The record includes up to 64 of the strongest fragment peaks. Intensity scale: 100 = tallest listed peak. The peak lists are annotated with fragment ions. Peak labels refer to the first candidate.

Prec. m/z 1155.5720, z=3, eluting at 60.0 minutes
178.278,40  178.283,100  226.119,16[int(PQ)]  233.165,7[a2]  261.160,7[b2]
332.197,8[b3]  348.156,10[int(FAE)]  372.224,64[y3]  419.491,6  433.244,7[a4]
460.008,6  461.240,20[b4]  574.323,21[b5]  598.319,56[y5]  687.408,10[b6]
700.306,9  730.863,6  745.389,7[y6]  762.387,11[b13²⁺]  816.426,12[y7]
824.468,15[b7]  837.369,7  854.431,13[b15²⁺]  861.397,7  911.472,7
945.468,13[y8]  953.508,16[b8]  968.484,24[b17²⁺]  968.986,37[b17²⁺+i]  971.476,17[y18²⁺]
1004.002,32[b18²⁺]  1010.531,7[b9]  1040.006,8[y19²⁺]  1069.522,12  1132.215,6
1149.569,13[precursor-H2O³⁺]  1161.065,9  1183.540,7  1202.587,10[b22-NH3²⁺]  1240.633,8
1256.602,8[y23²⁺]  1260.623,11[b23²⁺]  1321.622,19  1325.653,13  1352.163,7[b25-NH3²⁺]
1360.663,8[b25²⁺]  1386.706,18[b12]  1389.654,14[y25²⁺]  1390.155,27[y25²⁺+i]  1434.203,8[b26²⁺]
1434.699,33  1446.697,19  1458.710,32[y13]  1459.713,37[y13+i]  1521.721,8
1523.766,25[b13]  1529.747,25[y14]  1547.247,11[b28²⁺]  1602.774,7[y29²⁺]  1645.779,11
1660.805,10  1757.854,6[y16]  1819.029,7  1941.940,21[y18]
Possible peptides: {"IFAELLHEGTQFHPSLDAPSETVEAFPEPQK": "high"}
Modified residues: none
Theoretical neutral mass: 3463.6936 Da
Matched intensity: 67%
Backbone bonds with an ion: 18 of 30
Protein match: Uncharacterized protein YqaP (yqaP, P45913)
Location: 259-289
Neutral mass: 3463.694 Da

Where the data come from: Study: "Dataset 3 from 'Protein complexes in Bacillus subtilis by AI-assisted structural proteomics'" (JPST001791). Biological source: Bacillus subtilis subsp. subtilis str. 168. The sample: strain: 168; material: cells, soluble proteome; treatment: in-cell crosslinking with DSSO; extract: crosslinked peptides enriched by cation exchange and size exclusion chromatography. For digestion, trypsin was used. The experiment used Orbitrap Fusion Lumos as its mass spectrometer.